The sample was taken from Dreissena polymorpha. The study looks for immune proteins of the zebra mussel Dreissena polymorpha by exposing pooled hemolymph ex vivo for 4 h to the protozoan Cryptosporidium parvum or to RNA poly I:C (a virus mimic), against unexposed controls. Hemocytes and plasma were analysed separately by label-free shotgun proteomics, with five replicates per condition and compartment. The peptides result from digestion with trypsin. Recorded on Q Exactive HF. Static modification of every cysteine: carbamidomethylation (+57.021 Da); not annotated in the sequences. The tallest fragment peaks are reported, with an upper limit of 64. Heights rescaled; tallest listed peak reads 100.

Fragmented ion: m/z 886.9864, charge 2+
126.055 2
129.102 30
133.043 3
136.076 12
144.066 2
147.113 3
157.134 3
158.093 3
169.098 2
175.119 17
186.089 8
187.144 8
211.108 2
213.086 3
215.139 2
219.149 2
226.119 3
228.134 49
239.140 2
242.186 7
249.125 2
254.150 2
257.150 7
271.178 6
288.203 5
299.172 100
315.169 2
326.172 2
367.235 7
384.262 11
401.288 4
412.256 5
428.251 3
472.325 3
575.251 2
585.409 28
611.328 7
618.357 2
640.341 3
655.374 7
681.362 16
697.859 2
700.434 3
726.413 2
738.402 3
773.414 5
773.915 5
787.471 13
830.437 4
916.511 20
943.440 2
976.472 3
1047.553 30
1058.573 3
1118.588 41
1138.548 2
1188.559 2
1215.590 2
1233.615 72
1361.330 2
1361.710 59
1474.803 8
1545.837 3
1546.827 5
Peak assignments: y(1) +R at 175.119, y(2) +L at 288.203, y(3) +L at 401.288, y(4) +A at 472.325, y(5) +I at 585.409, y(10) at 1118.588, y(11) +D at 1233.615, y(12) +K at 1361.710, y(12)²⁺ at 681.362, y(13) +I at 1474.803, y(14) +A at 1545.837, y(14)²⁺ at 773.414, y(15)²⁺ +N at 830.437, b(2) +IN at 228.134, b(3) +A at 299.172, b(4) +I at 412.256, b(6) +KD at 655.374, b(11) at 1188.559, y(1)-NH3 at 158.093, y(3)-NH3 at 384.262, b(2)-NH3 at 211.108, a(3) at 271.178, internal NA at 186.089, internal IK at 242.186, internal AIKD at 428.251, y(14)²⁺+i at 773.915, y(14)+i at 1546.827
Peptide matches:
- INAIKDGM(ox)EAEIALLR (99%)
Precursor mass error: +4.5 ppm
Share of listed intensity explained: 70%
Backbone bonds with an ion: 11 of 15
Taxon: Dreissena polymorpha
Observed mass: 1771.958 Da